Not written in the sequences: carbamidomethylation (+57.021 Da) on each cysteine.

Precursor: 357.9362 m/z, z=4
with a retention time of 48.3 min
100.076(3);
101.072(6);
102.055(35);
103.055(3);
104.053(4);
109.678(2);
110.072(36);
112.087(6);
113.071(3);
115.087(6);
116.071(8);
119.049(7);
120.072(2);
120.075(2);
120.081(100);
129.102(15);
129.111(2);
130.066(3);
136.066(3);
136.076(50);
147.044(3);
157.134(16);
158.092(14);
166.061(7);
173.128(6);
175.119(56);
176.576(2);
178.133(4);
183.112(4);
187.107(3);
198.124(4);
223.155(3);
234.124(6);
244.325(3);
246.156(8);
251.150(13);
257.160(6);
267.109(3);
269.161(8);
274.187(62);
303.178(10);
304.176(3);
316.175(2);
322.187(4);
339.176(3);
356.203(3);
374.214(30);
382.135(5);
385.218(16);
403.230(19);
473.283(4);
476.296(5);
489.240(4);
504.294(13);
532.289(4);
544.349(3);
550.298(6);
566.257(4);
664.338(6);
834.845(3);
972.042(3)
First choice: ALHEDKANFEVR
Match probability: 99%
Monoisotopic mass: 1427.7157 Da
Precursor error: -0.0 ppm
Intensity explained: 62%
Backbone bonds with an ion: 7 of 11
From protein: Uncharacterized protein (LtaPh_3431100, A0A640KRZ0)
Residues: 814-825
Precursor neutral mass: 1427.716 Da
Residues the ladder does not order: A1-H3, E4-D5, K6-A7
Fragment annotation: Imm-E at 102.055 | Imm-H at 110.072 | Imm-R-NH3 at 112.087 | Imm-F at 120.081 | a2 at 157.134 | y1-NH3 at 158.092 | y1 at 175.119 | internal-LH-CO at 223.155 | internal-LH at 251.150 | y2-NH3 at 257.160 | internal-HE at 267.109 | y2 at 274.187 | b3-H2O at 304.176 | b3 at 322.187 | internal-HED at 382.135 | y3-H2O at 385.218 | y3 at 403.230 | y4-H2O at 532.289 | y4 at 550.298 | b5 at 566.257 | y5 at 664.338

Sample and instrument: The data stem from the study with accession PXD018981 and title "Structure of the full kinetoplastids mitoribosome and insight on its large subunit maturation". The study's record names Leishmania tarentolae and Trypanosoma cruzi cruzi. The protease used was trypsin. The mass spectrometer used was Q Exactive, with HCD as the fragmentation method.